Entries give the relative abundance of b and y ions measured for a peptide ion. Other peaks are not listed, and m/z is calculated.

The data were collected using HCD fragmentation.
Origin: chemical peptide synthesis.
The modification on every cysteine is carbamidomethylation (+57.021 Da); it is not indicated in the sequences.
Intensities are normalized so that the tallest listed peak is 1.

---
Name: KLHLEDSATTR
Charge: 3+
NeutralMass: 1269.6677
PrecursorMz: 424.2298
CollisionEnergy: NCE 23
moz: [175.119,189.111,190.126,224.629,242.186,246.668,268.145,276.167,311.190,325.659,368.703,377.214,379.245,412.219,446.722,447.738,448.251,492.329,498.261,515.252,535.283,571.794,621.372,650.310,736.399,779.353,823.431,892.437,894.468]
int: [0.06,0.09,0.01,0.04,0.02,0.05,0.09,0.18,0.44,0.03,0.43,1.00,0.26,0.47,0.10,0.28,0.65,0.11,0.04,0.10,0.47,0.17,0.08,0.69,0.08,0.14,0.08,0.04,0.03]
assignment: ["y1","y3^2","b3^2","y4^2","b2","b4^2","y5^2","y2","b5^2","y6^2","b6^2","y3","b3","b7^2","y8^2","b8^2","y4","b4","b9^2","y9^2","y5","y10^2","b5","y6","b6","y7","b7","y8","b8"]

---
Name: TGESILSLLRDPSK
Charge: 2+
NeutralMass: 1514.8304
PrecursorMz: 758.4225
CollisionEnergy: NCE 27
moz: [147.113,159.076,234.145,288.119,331.198,375.151,446.225,488.235,514.809,571.351,601.319,602.326,614.867,679.388,685.370,688.351,707.899,715.410,801.435,828.494,914.519,915.526,1028.610,1070.620,1141.694,1185.647,1228.726,1282.700,1369.732]
int: [0.10,0.04,0.06,0.10,1.00,0.11,0.08,0.09,0.02,0.05,0.07,0.15,0.15,0.09,0.01,0.02,0.04,0.20,0.03,0.15,0.02,0.48,0.46,0.10,0.07,0.84,0.06,0.01,0.06]
assignment: ["y1","b2","y2","b3","y3","b4","y4","b5","y9^2","y10^2","b6","y5","y11^2","y12^2","b13^2","b7","y13^2","y6","b8","y7","b9","y8","y9","b10","y10","b11","y11","b12","b13"]

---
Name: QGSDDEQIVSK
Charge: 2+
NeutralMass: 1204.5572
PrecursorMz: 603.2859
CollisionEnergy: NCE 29
moz: [147.113,186.087,234.145,273.119,333.213,388.146,446.297,539.257,574.356,703.398,818.425,933.452,1020.484,1077.506]
int: [0.27,0.12,1.00,0.12,0.63,0.05,0.25,0.05,0.22,0.21,0.24,0.13,0.11,0.09]
assignment: ["y1","b2","y2","b3","y3","b4","y4","y10^2","y5","y6","y7","y8","y9","y10"]

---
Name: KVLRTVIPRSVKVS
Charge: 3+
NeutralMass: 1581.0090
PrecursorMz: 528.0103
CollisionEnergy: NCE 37
moz: [106.050,205.118,228.171,349.240,405.782,497.356,532.359,575.875,625.409,677.930,689.456,697.472,727.464,738.990,772.468,810.556]
int: [0.11,0.06,0.02,0.03,0.02,0.02,0.04,0.09,0.20,0.04,1.00,0.04,0.06,0.03,0.05,0.03]
assignment: ["y1","y2","b2","b6^2","b7^2","b4","b9^2","b10^2","b11^2","y12^2","b12^2","b6","y13^2","b13^2","y7","b7"]

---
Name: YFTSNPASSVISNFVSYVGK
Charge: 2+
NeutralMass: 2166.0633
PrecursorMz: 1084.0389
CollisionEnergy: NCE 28
moz: [147.113,204.134,303.203,311.139,412.187,466.266,499.219,553.298,613.262,652.366,710.314,777.912,781.352,799.435,834.933,868.384,878.449,913.478,928.973,955.416,1000.510,1002.507,1054.484,1113.594,1167.568,1212.662,1254.600,1299.694,1386.726,1457.763,1554.816,1614.780,1668.859,1755.891,1856.939]
int: [0.04,0.43,0.26,0.34,0.32,0.19,0.07,0.52,0.38,0.16,0.05,0.46,0.13,0.15,0.08,0.09,0.02,0.18,0.09,0.05,0.73,0.10,0.11,0.73,0.10,0.29,0.02,0.46,0.37,0.14,1.00,0.01,0.07,0.05,0.01]
assignment: ["y1","y2","y3","b2","b3","y4","b4","y5","b5","y6","b6","y15^2","b7","y7","y16^2","b8","y17^2","y8","y18^2","b9","y9","y19^2","b10","y10","b11","y11","b12","y12","y13","y14","y15","b15","y16","y17","y18"]

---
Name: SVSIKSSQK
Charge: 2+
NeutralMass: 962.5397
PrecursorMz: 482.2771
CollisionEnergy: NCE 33
moz: [147.113,187.108,225.121,274.140,275.171,289.169,345.711,362.203,387.224,389.227,438.761,449.235,515.319,577.330,602.351,689.383,690.414,777.446,817.441,876.515]
int: [0.24,0.45,0.01,0.19,0.08,0.05,0.04,0.13,0.02,0.41,0.10,0.46,0.01,0.53,0.03,0.02,0.19,1.00,0.01,0.01]
assignment: ["y1","b2","y4^2","b3","y2","y5^2","y6^2","y3","b4","y7^2","y8^2","y4","b5","y5","b6","b7","y6","y7","b8","y8"]

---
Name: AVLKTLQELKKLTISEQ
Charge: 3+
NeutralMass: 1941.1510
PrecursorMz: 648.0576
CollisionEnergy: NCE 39
moz: [147.076,171.113,276.119,284.197,363.151,412.292,513.340,626.424,626.903,683.445,733.969,754.482,818.462,883.525,946.557,996.609,1124.704,1188.683]
int: [1.00,0.54,0.05,0.09,0.06,0.05,0.15,0.08,0.04,0.06,0.04,0.05,0.03,0.08,0.04,0.07,0.04,0.03]
assignment: ["y1","b2","y2","b3","y3","b4","b5","b6","b11^2","b12^2","b13^2","b7","y7","b8","y8","b9","b10","y10"]

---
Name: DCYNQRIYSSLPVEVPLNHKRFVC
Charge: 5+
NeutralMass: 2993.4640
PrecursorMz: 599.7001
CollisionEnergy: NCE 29
moz: [179.048,276.065,278.117,390.878,419.169,423.724,439.128,475.711,480.745,499.938,532.289,537.287,553.171,557.243,569.984,581.286,585.814,600.759,635.348,644.275,682.359,699.869,709.381,749.403,797.930,837.331,846.440,950.415,960.483,960.486,1073.567,1113.478,1170.620,1200.510,1287.542,1398.731,1400.626]
int: [0.22,0.16,0.02,0.08,0.09,0.04,0.01,0.10,0.05,0.01,0.90,0.04,0.01,0.16,0.01,0.07,1.00,0.07,0.21,0.10,0.02,0.64,0.08,0.26,0.44,0.04,0.04,0.10,0.03,0.03,0.01,0.02,0.11,0.01,0.07,0.01,0.04]
assignment: ["y1","b2","y2","y9^3","b6^2","y6^2","b3","b7^2","y7^2","y12^3","y13^3","y8^2","b4","b8^2","y14^3","y4","y9^2","b9^2","y10^2","b10^2","y17^3","y11^2","y5","y12^2","y13^2","b6","y6","b7","y7","y23^3","y8","b8","y9","b9","b10","y11","b11"]

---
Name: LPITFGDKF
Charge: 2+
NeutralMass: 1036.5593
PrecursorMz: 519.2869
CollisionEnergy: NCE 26
moz: [166.086,211.144,294.181,324.228,409.208,414.219,425.276,436.747,462.745,466.230,572.344,613.298,629.366,714.346,744.393,827.430,872.488,924.483]
int: [0.08,0.21,0.04,0.06,0.01,0.02,0.04,0.01,1.00,0.06,0.02,0.13,0.01,0.32,0.07,0.26,0.06,0.23]
assignment: ["y1","b2","y2","b3","y3","y7^2","b4","b8^2","y8^2","y4","b5","y5","b6","y6","b7","y7","b8","y8"]

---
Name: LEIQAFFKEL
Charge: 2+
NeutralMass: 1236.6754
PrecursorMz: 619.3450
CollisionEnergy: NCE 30
moz: [132.102,243.134,261.145,342.192,356.218,389.239,441.740,484.277,489.276,498.282,536.308,553.798,555.314,683.376,702.382,754.413,849.451,882.472,977.545,995.556,1106.588,1124.599]
int: [0.05,1.00,0.02,0.01,0.09,0.22,0.02,0.03,0.01,0.04,0.13,0.01,0.04,0.12,0.02,0.23,0.02,0.12,0.02,0.15,0.03,0.04]
assignment: ["y1","b2","y2","y5^2","b3","y3","y7^2","b4","b8^2","y8^2","y4","b9^2","b5","y5","b6","y6","b7","y7","b8","y8","b9","y9"]

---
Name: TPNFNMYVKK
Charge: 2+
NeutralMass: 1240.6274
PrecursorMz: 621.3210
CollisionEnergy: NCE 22
moz: [147.113,199.108,275.208,374.276,460.219,522.271,537.340,570.797,574.262,668.380,782.423,868.366,929.491,967.434,1043.534,1095.529]
int: [0.25,0.19,0.16,0.05,0.11,0.70,0.07,1.00,0.04,0.07,0.15,0.06,0.14,0.21,0.23,0.11]
assignment: ["y1","b2","y2","y3","b4","y8^2","y4","y9^2","b5","y5","y6","b7","y7","b8","y8","b9"]

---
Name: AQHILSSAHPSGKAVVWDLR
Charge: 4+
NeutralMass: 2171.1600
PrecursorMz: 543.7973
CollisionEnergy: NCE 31
moz: [175.119,200.103,288.203,295.158,337.162,344.692,403.230,409.900,450.246,455.586,473.249,495.604,521.775,528.627,537.286,563.330,565.819,574.981,589.309,614.346,628.995,657.849,658.362,682.875,688.378,693.368,742.902,787.446,805.426,808.431,858.483,861.968,945.490,1227.684]
int: [0.14,0.18,1.00,0.03,0.31,0.08,0.19,0.08,0.13,0.03,0.16,0.10,0.11,0.03,0.09,0.07,0.11,0.11,0.66,0.58,0.08,0.09,0.92,0.04,0.41,0.14,0.08,0.11,0.15,0.08,0.08,0.11,0.04,0.03]
assignment: ["y1","b2","y2","y4^2","b3","y5^2","y3","y11^3","b4","y12^3","b9^2","b15^3","b10^2","b16^3","y15^3","b5","y10^2","y16^3","y4","y11^2","b18^3","b13^2","y18^3","y12^2","y5","b14^2","b15^2","y6","y15^2","b8","y7","y16^2","b9","y11"]